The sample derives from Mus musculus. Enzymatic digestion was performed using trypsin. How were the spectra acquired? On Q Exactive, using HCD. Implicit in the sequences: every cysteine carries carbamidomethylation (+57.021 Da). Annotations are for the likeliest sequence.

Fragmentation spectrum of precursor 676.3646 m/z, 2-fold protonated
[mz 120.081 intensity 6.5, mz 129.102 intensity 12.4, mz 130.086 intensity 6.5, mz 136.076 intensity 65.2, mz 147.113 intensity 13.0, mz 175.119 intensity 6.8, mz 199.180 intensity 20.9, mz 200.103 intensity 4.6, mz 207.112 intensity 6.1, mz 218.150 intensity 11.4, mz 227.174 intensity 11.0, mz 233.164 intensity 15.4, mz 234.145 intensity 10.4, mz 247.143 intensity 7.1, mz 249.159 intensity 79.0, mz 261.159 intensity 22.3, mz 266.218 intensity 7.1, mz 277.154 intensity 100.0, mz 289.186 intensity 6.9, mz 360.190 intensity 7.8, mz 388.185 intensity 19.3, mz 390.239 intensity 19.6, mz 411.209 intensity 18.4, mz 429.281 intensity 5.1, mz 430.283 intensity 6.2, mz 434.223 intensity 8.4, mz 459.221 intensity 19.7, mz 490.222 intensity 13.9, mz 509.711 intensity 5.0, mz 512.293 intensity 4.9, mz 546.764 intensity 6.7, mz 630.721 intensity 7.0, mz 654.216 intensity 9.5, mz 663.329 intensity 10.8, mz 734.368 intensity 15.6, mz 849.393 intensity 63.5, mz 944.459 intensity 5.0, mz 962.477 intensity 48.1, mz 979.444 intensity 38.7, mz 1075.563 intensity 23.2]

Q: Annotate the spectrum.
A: {"b2": 277.154, "a2": 249.159, "imm(Y)": 136.076, "y8": 849.393, "y9": 962.477, "y10": 1075.563, "int. LI-28": 199.180, "b3": 390.239, "y7": 734.368, "y1": 147.113, "y1-18": 129.102, "int. LI": 227.174, "y6": 663.329, "y2": 234.145, "y4": 434.223, "y1-17": 130.086, "y9-18": 944.459, "int. QA": 200.103}

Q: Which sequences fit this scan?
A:
* YLILN[Deamidated]ATQAESK: almost certain, 99%

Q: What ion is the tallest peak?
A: m/z 277.154: b2, the first 2 residues (YL), charge 1+.

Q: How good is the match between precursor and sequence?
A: Theory gives m/z 676.3588; the error is then +8.5 ppm.